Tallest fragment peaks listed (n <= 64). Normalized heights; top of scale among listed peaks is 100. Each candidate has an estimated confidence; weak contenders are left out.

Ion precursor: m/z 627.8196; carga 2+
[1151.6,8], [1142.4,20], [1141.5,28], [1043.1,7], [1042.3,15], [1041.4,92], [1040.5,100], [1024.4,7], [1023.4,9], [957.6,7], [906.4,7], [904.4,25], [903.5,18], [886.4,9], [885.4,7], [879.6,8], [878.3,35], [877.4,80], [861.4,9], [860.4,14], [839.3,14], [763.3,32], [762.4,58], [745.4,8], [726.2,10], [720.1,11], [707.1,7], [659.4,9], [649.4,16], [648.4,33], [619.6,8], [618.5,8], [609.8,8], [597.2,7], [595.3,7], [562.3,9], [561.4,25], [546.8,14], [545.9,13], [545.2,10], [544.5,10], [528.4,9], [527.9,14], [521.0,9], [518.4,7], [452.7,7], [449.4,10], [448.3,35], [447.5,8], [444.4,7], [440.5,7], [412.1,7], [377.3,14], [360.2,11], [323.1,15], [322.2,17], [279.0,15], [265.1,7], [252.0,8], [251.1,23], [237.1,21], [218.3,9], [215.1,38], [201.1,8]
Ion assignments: 215.1 [b2], 360.2 [b3-H2O or y3-NH3], 377.3 [y3], 448.3 [y4], 449.4 [y4 isotope], 561.4 [y5], 562.3 [y5 isotope], 648.4 [y6], 649.4 [y6 isotope], 745.4 [y7-NH3], 762.4 [y7], 763.3 [y7 isotope], 860.4 [b8-H2O or y8-NH3], 877.4 [y8], 1023.4 [y9-NH3], 1024.4 [y9-NH3 isotope], 1040.5 [y9], 1141.5 [y10], 1142.4 [y10 isotope]
Call: LTYDNSLATTR (high)
Modifications: none
Theoretical neutral mass: 1253.6252 Da
Mass error: -0.4 ppm
Intensity explained: 48%
Bonds covered: 8 of 10
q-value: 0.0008
Peptide ends: one end was not made by the enzyme

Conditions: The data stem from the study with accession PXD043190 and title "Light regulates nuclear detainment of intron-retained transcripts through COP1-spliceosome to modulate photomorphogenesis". The sample was sourced from Arabidopsis thaliana. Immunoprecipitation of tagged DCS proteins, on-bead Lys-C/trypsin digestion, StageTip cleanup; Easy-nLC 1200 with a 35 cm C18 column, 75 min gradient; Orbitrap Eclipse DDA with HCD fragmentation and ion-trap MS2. Sample conditions: genotype: DCS5 overexpression (YFP tag); treatment: immunoprecipitation bait DCS5 (YFP tag). Digested with trypsin. Fragmentation = HCD. Fragment m/z values are accurate only to about 0.5.